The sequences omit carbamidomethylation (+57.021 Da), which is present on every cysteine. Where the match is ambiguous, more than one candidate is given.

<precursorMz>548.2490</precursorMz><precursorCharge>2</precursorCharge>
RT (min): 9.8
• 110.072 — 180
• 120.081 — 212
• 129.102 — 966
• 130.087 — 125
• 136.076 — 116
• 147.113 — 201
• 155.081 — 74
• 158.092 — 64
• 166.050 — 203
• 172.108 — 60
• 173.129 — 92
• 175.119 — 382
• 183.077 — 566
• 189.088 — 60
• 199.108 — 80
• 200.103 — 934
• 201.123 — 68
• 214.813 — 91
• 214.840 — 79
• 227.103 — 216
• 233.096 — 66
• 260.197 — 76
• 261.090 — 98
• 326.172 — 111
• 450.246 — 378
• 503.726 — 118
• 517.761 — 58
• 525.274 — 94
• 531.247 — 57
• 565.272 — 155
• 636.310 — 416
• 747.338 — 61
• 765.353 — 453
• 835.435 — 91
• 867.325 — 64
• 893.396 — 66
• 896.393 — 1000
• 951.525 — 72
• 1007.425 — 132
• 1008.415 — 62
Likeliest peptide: AQMEADFQR - 99%
Molecular formula: C45H70N14O16S
Monoisotopic mass: 1094.4815 Da
Matched intensity: 61%
Cleavages seen: 6 of 8
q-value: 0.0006
Species: Brachypodium distachyon
Stretches of unproven order: A1-Q2, F7-Q8
Identified fragments:
175.119  y1
450.246  y3
565.272  y4
636.310  y5
765.353  y6
896.393  y7
200.103  b2
158.092  y1-17
747.338  y6-18
1007.425  y8-17
503.726  y8-18(2+)
183.077  b2-17
172.108  a2
233.096  int. ME-28
261.090  int. ME
120.081  immonium F

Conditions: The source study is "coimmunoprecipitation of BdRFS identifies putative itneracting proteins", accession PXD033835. Material from Brachypodium distachyon was analysed. Recorded for this sample: material: leaf; health: healthy; extract: co-immunoprecipitation eluate, in-gel trypsin digest. The protease used was trypsin. MS2 spectra: HCD, acquired on Q Exactive HF.